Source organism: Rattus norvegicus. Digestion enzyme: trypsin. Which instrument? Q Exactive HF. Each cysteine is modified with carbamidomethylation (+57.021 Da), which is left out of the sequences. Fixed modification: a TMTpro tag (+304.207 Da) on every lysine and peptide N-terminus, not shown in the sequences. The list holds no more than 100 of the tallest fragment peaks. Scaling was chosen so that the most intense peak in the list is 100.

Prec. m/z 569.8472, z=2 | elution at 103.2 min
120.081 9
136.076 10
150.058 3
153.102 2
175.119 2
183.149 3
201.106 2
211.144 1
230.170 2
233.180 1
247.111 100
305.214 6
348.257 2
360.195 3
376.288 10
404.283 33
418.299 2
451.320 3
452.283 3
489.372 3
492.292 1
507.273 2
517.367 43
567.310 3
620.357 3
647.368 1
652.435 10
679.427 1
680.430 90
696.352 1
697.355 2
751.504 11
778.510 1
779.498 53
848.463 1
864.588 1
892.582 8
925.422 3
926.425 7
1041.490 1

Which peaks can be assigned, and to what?
150.06: y1 +M; 247.11: y2 +P; 360.20: y3 +L; 404.28: b1 +V; 517.37: b2 +I; 680.43: b3 +Y; 779.50: b4 +V; 892.58: b5 +L; 376.29: a1; 489.37: a2; 652.44: a3; 751.50: a4; 864.59: a5; 183.15: int. LP-CO; 211.14: int. LP; 136.08: Y immonium; 305.21: cleaved tag

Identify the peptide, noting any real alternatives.
VIYVLPM
Estimated probability: 98%
Not ruled out: none close

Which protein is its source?
Leucine--tRNA ligase, cytoplasmic (Lars1, Q5PPJ6), residues 373 to 379 (not unique: other genes encoding it, 1).